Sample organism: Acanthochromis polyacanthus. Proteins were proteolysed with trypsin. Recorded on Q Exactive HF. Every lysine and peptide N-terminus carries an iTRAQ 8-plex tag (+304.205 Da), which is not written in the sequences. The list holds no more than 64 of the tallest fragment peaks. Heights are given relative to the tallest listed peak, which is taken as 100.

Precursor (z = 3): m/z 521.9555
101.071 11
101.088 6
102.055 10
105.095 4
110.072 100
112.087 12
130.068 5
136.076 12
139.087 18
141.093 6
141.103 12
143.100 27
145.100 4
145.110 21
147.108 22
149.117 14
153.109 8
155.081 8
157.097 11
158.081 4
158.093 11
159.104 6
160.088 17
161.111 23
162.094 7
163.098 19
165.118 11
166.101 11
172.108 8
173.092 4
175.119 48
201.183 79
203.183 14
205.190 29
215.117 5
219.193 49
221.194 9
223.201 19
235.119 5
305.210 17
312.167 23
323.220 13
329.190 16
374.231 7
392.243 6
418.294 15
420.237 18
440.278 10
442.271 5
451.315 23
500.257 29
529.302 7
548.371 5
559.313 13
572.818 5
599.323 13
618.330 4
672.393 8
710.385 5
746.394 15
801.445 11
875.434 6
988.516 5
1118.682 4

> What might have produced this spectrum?
DRLEFVGNPGR (99%)

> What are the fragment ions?
102.055 is E immonium | 112.087 is R-NH3 immonium | 158.093 is y1-NH3 | 175.119 is y1 | 215.117 is y2-NH3 | 305.210 is cleaved tag | 312.167 is y3-NH3 | 329.190 is y3 | 392.243 is a1 | 420.237 is b1 | 500.257 is y5 | 559.313 is b2-NH3 | 572.818 is y10++ | 599.323 is y6 | 618.330 is b8++ | 672.393 is b3-NH3 | 746.394 is y7 | 801.445 is b4-NH3 | 875.434 is y8 | 988.516 is y9